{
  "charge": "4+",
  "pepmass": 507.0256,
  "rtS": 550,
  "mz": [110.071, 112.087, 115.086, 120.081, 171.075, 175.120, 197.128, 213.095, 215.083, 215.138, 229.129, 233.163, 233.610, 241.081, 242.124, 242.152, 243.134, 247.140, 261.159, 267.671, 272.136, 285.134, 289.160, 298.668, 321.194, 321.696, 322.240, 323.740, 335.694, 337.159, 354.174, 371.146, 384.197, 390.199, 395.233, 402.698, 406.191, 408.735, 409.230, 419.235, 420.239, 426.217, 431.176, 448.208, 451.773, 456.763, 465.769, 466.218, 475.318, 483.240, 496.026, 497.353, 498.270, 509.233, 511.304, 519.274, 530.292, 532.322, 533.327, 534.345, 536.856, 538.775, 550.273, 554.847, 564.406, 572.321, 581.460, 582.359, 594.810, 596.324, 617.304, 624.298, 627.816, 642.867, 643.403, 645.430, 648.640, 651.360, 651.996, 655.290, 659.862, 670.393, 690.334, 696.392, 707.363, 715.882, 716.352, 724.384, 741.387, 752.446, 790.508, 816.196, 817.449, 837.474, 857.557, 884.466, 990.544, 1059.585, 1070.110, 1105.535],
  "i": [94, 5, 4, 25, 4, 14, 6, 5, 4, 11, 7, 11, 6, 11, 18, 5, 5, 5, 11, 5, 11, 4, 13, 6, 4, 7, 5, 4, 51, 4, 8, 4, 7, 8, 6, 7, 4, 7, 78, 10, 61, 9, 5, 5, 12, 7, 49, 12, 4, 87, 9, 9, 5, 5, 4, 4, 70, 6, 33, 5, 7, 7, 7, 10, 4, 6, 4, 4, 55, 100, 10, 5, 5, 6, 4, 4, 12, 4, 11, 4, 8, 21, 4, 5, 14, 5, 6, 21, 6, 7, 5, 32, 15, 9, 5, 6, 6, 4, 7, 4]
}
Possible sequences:
  (tmtpro)-DLHFLEELQLGHNR: 99%
Elemental formula: C84[13C]7H142N24[15N]2O26 | Monoisotopic mass: 2024.0764 Da | Explained intensity: 71% | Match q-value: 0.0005 | Protein: Insulin-like growth factor-binding protein complex acid labile subunit (IGFALS, P35858) | Position in protein: 312-325 | Protein's organism: Homo sapiens | Neutral mass: 2024.073 Da | Stretches of unproven order: none
Peak annotations: 110.071 (immonium H), 112.087 (immonium R-NH3), 120.081 (immonium F), 175.120 (y1), 215.138 (internal LE-CO), 233.163 (internal FL-CO), 233.610 (y4-NH3++), 242.124 (y4++), 243.134 (internal LE), 261.159 (internal FL), 272.136 (y2-NH3), 285.134 (internal HF), 289.160 (y2), 298.668 (y5++), 335.694 (b3++), 390.199 (internal FLE), 409.230 (b4++), 419.235 (y7++), 420.239 (b1), 426.217 (y3), 456.763 (b5-H2O++), 465.769 (b5++), 466.218 (y4-NH3), 483.240 (y4), 498.270 (y12+++), 511.304 (internal LHFL), 530.292 (b6++), 533.327 (b2), 594.810 (b7++), 596.324 (y5), 651.360 (b8++), 670.393 (b3), 707.363 (y6-NH3), 724.384 (y6), 817.449 (b4), 837.474 (y7), 1059.585 (b6)

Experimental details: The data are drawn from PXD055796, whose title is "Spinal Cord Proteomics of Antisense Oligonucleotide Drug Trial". Source organism: Homo sapiens. The sample: run type: fraction series; material: spinal cord tissue; extract: high-pH reversed-phase peptide fraction; fraction: 86. Cleaved with trypsin. Acquisition details: instrument Orbitrap Astral, fragmentation HCD.